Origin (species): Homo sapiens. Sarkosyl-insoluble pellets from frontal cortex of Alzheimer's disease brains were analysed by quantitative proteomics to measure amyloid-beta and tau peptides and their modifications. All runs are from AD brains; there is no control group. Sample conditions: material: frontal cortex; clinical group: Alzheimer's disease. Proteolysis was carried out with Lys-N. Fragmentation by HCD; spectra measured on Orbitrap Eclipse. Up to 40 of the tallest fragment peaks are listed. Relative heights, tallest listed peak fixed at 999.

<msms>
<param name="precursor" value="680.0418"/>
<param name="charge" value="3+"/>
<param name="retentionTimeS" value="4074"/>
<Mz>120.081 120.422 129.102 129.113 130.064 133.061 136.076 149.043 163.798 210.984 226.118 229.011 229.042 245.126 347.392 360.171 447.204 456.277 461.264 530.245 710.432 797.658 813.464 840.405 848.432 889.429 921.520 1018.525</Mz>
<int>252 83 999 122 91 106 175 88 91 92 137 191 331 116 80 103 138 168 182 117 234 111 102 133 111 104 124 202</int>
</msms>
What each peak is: 1018.53 y9, 710.43 b7, 921.52 b9, 461.26 b9 2+, 848.43 b16 2+, 120.08 immonium F, 129.11 immonium R
Candidate sequences:
1. KGPRISAPNVDFNLEGPKV (prob. 60%)
Measured neutral mass: 2037.104 Da